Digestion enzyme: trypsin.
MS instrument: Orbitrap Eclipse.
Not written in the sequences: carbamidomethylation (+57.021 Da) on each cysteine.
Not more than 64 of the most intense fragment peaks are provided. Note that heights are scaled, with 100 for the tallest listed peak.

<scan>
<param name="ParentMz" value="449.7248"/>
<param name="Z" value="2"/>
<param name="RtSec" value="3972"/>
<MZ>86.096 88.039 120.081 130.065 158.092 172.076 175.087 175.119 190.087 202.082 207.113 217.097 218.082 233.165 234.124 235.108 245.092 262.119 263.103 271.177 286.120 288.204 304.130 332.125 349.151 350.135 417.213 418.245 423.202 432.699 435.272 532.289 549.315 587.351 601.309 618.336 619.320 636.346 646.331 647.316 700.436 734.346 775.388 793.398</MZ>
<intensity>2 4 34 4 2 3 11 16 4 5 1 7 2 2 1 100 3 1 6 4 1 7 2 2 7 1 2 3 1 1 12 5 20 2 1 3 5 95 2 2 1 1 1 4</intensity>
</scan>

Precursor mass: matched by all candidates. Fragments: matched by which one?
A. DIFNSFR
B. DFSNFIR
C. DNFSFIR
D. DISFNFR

DFSNFIR, candidate B. Ion types: b and y; matched: 1 for A, 7 for B, 3 for C and 1 for D.

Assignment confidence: 99%
Fragment annotation: 86.10 is imm L/I, 88.04 is a1, 120.08 is imm F, 158.09 is y1-17, 175.12 is y1, 202.08 is internal SN, 234.12 is internal NF-28, 235.11 is a2, 245.09 is b2-18, 262.12 is internal NF, 263.10 is b2, 271.18 is y2-17, 288.20 is y2, 332.13 is b3-18, 349.15 is internal FSN, 350.14 is b3, 418.25 is y3-17, 435.27 is y3, 532.29 is y4-17, 549.32 is y4, 618.34 is y5-18, 619.32 is y5-17, 636.35 is y5